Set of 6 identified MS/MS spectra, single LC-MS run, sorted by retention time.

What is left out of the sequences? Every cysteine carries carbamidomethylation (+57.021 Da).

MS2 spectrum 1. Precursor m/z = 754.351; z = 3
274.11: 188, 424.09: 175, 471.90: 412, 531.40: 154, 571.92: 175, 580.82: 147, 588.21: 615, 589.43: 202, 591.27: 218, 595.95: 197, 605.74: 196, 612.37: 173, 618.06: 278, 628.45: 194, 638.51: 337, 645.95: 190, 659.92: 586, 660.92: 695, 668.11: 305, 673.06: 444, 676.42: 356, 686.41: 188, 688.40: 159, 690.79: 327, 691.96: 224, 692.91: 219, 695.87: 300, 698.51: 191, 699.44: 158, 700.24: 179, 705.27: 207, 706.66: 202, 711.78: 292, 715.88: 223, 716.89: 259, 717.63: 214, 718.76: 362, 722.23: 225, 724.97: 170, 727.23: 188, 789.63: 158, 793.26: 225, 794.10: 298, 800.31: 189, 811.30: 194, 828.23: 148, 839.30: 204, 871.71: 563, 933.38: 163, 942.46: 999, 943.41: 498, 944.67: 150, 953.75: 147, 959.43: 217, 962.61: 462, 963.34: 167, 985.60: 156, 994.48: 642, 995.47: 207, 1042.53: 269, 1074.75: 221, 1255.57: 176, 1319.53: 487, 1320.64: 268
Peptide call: LCM[+15.9949]VRPCEQEPEQPTDKK [firm, 99%]
Calculated mass: 2260.0286 Da
Backbone bonds with an ion: 8 of 17
Neutral mass: 2260.031 Da
Assigned peaks:
ion	m/z
b2	274.11
y8^2	471.90
y5	588.21
b9^2	595.95
b5	676.42
y17^3	716.89
y13^2	793.26
y14^2	871.71
b7	933.38
y8	942.46
y8+i	943.41
y17^2	1074.75
b10	1319.53
b10+i	1320.64

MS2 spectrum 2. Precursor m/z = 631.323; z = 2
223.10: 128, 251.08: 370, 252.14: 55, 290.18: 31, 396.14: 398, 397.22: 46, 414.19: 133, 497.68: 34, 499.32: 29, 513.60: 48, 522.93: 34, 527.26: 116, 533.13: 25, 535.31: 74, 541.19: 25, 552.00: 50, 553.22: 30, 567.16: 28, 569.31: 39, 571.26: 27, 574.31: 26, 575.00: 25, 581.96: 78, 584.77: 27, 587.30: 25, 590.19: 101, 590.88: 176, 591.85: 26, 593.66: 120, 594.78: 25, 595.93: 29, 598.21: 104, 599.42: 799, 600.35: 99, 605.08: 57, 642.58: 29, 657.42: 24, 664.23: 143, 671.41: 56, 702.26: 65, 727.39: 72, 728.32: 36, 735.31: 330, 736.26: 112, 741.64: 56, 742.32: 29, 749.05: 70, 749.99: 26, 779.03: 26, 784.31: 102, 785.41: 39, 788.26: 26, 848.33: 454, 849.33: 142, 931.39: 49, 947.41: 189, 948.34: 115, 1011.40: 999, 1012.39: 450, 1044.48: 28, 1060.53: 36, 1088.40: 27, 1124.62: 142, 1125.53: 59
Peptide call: HLYLAENM[+15.9949]VR [firm, 99%]
Calculated mass: 1260.6285 Da
Backbone bonds with an ion: 6 of 9
Neutral mass: 1260.631 Da
Assigned peaks:
ion	m/z
a2	223.10
b2	251.08
b3-H2O	396.14
b3-H2O+i	397.22
b3	414.19
a4	499.32
b4	527.26
y4	535.31
b5	598.21
y5	664.23
b6	727.39
b6+i	728.32
y6	735.31
y6+i	736.26
y7	848.33
y7+i	849.33
y8	1011.40
y8+i	1012.39
y9	1124.62
y9+i	1125.53

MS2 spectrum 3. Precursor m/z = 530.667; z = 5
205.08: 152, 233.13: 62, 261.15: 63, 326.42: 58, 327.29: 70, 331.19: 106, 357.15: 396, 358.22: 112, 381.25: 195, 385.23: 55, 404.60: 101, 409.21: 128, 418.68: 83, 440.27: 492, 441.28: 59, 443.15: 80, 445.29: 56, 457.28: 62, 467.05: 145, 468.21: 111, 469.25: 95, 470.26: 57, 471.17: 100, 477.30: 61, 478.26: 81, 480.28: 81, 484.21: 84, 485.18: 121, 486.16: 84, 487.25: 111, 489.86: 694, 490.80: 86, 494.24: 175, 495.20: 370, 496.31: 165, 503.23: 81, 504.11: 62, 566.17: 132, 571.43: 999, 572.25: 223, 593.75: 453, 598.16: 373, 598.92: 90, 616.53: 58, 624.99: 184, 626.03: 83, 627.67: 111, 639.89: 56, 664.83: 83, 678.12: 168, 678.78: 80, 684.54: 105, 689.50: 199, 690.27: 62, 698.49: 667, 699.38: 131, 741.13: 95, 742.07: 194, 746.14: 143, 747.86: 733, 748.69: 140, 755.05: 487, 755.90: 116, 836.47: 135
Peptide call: FLQTQDDRPFFLYVAFHDPHR [firm, 99%]
Calculated mass: 2648.2924 Da
Backbone bonds with an ion: 8 of 20
Neutral mass: 2648.299 Da
Assigned peaks:
ion	m/z
a2	233.13
b2	261.15
y3	409.21
y7^2	440.27
y8^2	489.86
y9^2	571.43
b10^2	624.99
y15^3	639.89
b11-H2O^2	689.50
b11^2	698.49
b18^3	747.86
b12^2	755.05
b13^2	836.47

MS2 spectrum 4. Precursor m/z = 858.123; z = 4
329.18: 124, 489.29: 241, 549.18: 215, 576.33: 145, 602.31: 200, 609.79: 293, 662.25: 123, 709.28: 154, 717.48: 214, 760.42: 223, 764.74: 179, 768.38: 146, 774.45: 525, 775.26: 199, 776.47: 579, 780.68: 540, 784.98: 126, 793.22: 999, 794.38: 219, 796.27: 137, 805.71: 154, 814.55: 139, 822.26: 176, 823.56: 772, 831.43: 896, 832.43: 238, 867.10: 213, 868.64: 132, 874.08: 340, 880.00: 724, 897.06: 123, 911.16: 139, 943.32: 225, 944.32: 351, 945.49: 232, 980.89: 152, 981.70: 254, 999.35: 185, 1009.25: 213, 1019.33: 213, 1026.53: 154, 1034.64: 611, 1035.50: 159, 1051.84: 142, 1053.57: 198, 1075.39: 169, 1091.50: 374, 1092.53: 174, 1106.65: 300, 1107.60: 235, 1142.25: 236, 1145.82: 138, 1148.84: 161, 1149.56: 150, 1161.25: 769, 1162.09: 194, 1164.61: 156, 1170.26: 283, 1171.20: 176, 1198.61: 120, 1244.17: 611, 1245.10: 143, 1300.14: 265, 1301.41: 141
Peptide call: CCDLPFPEQACCAEEEKLTFINDLCGPR [firm, 99%]
Calculated mass: 3428.4604 Da
Backbone bonds with an ion: 13 of 27
Neutral mass: 3428.463 Da
Assigned peaks:
ion	m/z
y3	329.18
y4	489.29
b4	549.18
y5	602.31
y6 or y12^2	717.48
b6	793.22
b6+i	794.38
y7	831.43
y7+i	832.43
y22^3	880.00
y15^2	911.16
y8	944.32
y8+i	945.49
b8	1019.33
y17^2	1026.53
y9	1091.50
y9+i	1092.53
y18^2	1106.65
y19^2	1142.25
b19^2	1170.26
b21^2	1300.14

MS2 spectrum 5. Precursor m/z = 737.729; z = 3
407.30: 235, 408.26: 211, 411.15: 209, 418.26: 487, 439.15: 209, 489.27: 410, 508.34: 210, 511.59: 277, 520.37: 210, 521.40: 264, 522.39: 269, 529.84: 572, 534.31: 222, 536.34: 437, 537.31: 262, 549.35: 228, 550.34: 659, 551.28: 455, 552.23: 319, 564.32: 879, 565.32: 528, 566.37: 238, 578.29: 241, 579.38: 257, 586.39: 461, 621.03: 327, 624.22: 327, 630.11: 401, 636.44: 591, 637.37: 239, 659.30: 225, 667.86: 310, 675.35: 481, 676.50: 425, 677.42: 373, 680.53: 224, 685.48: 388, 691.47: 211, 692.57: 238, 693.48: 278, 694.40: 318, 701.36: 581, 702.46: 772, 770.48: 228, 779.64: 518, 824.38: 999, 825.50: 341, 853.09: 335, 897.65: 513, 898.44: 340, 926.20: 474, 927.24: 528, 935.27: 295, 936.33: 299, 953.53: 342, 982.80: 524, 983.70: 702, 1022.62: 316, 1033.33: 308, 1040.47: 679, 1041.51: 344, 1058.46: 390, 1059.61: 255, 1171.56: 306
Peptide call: INLGFNSIQALSETSFAGLTK [firm, 99%]
Calculated mass: 2210.1583 Da
Backbone bonds with an ion: 11 of 20
Neutral mass: 2210.165 Da
Assigned peaks:
ion	m/z
y4	418.26
y5	489.27
b10^2	529.84
b11^2	586.39
b12^2	630.11
y6	636.44
y6+i	637.37
b6	659.30
b13^2	694.40
y8	824.38
y8+i	825.50
b17^2	897.65
b18^2	926.20
y18^2 or y9-NH3	936.33
y9	953.53
b19^2	982.80
b20^2	1033.33
y10	1040.47
y10+i	1041.51
b10	1058.46
b10+i	1059.61
b11	1171.56

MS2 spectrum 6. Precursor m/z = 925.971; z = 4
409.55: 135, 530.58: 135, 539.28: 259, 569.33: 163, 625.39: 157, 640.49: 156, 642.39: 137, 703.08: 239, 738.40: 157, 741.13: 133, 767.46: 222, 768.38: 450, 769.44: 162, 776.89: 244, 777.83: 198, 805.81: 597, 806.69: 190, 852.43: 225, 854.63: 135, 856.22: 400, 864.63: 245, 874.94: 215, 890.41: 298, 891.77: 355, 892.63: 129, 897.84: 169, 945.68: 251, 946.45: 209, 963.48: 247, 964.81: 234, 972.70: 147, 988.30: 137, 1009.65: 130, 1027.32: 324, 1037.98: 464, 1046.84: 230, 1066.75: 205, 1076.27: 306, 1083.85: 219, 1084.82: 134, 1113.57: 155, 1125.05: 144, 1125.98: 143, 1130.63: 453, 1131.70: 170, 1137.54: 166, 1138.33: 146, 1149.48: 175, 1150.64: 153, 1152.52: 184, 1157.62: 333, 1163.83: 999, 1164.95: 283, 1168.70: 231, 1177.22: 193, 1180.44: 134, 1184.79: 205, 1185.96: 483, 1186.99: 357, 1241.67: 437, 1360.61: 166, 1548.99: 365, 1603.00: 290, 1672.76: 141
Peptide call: NVVFSPYGVASVLAMLQLTTGGETQQQIQAAM[+15.9949]GFK [good, 90%]
Calculated mass: 3699.8641 Da
Backbone bonds with an ion: 14 of 34
Neutral mass: 3699.855 Da
Assigned peaks:
ion	m/z
y5	569.33
y6	640.49
y7	768.38
y7+i	769.44
y14^2	776.89
y15^2	805.81
y16^2	856.22
b18^2	945.68
b9	963.48
y9	1009.65
y19^2	1027.32
b20^2	1046.84
y20^2	1083.85
y10	1137.54
y21^2	1149.48
y22^2	1184.79

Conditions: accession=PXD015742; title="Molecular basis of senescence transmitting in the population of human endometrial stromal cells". The sample comes from Homo sapiens. Experimental condition: strain: endometrial stromal cells from menstrual blood; material: conditioned medium (secretome); treatment: sublethal H2O2 oxidative stress (senescent); time: 7 days after oxidative stress; medium: serum-free DMEM/F12, 16 h conditioning. Proteins were subjected to digestion with trypsin. Data were collected on LTQ Orbitrap Velos. MS2 resolution: low (0.5 m/z tolerance).